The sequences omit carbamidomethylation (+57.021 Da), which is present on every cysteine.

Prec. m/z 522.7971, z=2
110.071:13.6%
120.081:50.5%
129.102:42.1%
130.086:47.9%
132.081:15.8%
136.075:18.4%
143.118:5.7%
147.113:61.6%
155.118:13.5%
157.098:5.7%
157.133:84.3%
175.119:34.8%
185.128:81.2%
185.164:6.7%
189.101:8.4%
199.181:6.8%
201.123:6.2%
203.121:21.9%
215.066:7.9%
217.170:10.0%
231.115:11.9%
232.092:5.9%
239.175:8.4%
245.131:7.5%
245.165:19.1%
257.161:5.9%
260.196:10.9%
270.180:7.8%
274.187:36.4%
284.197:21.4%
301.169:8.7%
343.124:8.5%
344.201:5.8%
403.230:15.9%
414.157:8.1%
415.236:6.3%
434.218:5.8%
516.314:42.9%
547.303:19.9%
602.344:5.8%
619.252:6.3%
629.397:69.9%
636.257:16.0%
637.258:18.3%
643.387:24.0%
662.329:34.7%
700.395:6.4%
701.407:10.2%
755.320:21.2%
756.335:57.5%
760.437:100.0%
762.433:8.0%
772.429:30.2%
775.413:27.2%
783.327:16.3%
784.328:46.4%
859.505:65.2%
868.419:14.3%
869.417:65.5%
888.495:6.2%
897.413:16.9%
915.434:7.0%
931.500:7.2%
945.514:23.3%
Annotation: 129.10: a2 | 175.12: y1 | 662.33: y5 | 775.41: y6 | 945.51: y8 | 547.30: y4 | 270.18: b3 | 888.50: y7 | 434.22: y3 | 157.10: b2
Proposed sequence: VGLLDLMQR 90%
Molecular formula: C45H81N13O13S | Mass error: -0.1 ppm | Backbone bonds with an ion: 7 of 8 | Protein: Microtubule-actin cross-linking factor 1, isoforms 1/2/3/4 (Macf1, Q9QXZ0) | Residues: 1713-1721 | Organism: Mus musculus
Likely interfering peptide: ALVMLLEVR (2+), giving 185.13: b2 | 274.19: y2 | 284.20: b3 | 403.23: y3 | 415.24: b4 | 516.31: y4 | 629.40: y5 | 760.44: y6 | 859.51: y7

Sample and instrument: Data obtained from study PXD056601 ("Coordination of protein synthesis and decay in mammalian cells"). Sample species: Mus musculus. Peptides were produced with trypsin as the protease. Instrument = Orbitrap Exploris 480; fragmentation = HCD.